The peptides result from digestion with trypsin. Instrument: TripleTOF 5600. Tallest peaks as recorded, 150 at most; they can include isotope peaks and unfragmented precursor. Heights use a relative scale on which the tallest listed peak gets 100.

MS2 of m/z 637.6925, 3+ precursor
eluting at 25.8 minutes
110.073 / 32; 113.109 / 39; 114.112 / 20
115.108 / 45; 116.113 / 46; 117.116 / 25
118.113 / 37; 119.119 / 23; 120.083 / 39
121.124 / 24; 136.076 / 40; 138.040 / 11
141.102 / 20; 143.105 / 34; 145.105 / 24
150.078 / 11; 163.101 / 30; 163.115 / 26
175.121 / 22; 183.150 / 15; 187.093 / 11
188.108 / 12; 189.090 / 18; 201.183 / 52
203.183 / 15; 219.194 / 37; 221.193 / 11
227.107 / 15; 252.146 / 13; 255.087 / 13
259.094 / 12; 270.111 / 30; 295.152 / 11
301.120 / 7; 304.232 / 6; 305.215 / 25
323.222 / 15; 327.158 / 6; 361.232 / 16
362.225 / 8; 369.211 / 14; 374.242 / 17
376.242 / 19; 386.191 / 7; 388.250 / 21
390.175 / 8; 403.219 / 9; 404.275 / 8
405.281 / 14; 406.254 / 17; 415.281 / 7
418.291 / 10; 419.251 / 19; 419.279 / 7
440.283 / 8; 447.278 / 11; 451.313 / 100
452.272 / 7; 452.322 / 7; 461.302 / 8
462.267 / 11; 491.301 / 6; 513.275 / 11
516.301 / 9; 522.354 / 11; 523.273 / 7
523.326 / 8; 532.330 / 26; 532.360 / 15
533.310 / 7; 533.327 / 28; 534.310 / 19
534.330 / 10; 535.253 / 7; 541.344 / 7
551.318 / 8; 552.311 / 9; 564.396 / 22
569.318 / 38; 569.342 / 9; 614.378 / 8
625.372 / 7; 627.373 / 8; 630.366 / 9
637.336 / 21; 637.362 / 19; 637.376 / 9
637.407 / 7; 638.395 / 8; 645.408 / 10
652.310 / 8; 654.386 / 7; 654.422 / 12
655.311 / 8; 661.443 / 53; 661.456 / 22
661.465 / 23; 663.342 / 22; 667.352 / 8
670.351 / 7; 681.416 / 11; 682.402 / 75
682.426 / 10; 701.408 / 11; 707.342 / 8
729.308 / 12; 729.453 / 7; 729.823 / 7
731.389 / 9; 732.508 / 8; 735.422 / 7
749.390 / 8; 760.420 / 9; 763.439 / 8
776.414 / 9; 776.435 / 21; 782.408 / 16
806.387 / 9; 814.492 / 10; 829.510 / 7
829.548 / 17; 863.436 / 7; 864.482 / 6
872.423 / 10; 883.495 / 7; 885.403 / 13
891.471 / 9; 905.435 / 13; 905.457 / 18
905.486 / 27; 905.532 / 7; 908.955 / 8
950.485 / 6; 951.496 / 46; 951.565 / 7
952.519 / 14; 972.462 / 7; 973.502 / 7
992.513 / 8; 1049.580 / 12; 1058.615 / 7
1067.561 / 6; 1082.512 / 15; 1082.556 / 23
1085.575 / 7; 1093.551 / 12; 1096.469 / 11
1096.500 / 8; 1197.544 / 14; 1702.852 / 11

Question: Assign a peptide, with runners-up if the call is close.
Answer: (+304.21)-TYLPGDMPAPLK(+304.21), 0.99

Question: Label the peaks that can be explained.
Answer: 451.31 y1 | 564.40 y2 | 661.46 y3 | 829.55 y5 | 406.25 b1 | 569.32 b2 | 682.40 b3 | 951.50 b6 | 1082.56 b7 | 551.32 b2-H2O | 654.42 a3 | 136.08 Imm-Y | 113.11 reporter ion | 114.11 reporter ion | 115.11 reporter ion | 116.11 reporter ion | 117.12 reporter ion | 118.11 reporter ion | 119.12 reporter ion

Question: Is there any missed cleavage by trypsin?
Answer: None were missed.

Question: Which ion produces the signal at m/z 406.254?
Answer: Peak m/z 406.254 -> b1: the first residue (T), charge 1+.

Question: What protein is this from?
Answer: Lipoxygenase (Ahy_B09g095845, A0A444XH89), residues 176 to 187 (shared; other genes: 1).